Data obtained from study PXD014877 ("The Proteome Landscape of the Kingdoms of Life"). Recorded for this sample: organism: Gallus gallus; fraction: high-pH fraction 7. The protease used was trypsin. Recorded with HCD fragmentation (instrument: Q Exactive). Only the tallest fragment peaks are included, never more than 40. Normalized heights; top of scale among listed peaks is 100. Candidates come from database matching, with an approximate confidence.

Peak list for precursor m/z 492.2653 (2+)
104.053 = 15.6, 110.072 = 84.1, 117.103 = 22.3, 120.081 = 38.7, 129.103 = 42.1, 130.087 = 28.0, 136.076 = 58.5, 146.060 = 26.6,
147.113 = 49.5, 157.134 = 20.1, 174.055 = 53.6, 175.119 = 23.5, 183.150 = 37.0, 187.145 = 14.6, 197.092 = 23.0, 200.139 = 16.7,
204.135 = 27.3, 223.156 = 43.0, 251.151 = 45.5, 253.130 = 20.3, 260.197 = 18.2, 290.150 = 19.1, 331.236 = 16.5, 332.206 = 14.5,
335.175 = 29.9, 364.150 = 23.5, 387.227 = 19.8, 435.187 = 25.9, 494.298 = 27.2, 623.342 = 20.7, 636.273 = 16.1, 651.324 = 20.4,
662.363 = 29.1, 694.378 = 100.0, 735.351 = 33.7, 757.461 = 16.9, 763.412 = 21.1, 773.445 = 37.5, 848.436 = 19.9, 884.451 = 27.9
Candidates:
1) VW[Trp->Kynurenin]AEYALK (65%)
2) VW[Trp->Kynurenin]AEYAIK (25%)
The sequence fits with Ile and with Leu.
Neutral mass: 982.516 Da
Matched peaks under the best match:
129.103,y1-H2O+
130.087,y1-NH3+
136.076,immonium Y
147.113,y1+
260.197,y2+
290.150,b2+
331.236,y3+
364.150,AEY internal
435.187,AEYA internal
494.298,y4+
623.342,y5+
694.378,y6+
884.451,y7+